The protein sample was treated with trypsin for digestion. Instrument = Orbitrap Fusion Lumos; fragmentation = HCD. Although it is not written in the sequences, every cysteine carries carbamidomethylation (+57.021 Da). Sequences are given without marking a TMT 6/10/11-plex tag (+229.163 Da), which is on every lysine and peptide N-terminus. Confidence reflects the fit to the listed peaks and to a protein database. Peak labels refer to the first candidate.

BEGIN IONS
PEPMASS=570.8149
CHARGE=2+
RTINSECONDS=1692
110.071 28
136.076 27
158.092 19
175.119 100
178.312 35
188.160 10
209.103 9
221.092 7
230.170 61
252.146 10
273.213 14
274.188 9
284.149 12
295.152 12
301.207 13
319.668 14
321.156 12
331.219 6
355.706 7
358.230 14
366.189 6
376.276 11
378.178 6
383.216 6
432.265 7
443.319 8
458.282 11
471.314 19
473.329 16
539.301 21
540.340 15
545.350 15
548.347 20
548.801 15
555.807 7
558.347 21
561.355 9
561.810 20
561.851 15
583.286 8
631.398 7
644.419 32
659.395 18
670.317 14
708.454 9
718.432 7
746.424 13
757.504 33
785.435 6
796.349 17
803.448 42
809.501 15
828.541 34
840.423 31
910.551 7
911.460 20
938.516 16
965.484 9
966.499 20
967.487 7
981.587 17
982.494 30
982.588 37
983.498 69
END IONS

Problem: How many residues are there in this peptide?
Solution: Residues: 9.

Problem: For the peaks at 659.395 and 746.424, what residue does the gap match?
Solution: The difference is 87.029, which corresponds to serine (S), residue mass 87.032.

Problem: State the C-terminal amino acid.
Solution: R, arginine.

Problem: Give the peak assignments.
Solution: 175.12: y_1 +R, 583.29: y_5, 670.32: y_6 +S, 840.42: y_8 +GL, 301.21: b_1 +A, 358.23: b_2 +G, 471.31: b_3 +L, 558.35: b_4 +S, 659.40: b_5 +T, 746.42: b_6 +S, 803.45: b_7 +G, 158.09: y_1-17, 321.16: y_2-17, 378.18: y_3-17, 540.34: b_4-18, 785.44: b_7-18, 273.21: a_1, 443.32: a_3, 631.40: a_5, 718.43: a_6, 561.81: precursor-18^2+, 136.08: immonium Y, 230.17: intact tag

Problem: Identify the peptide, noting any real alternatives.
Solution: AGLSTSGYR (prob. 99%)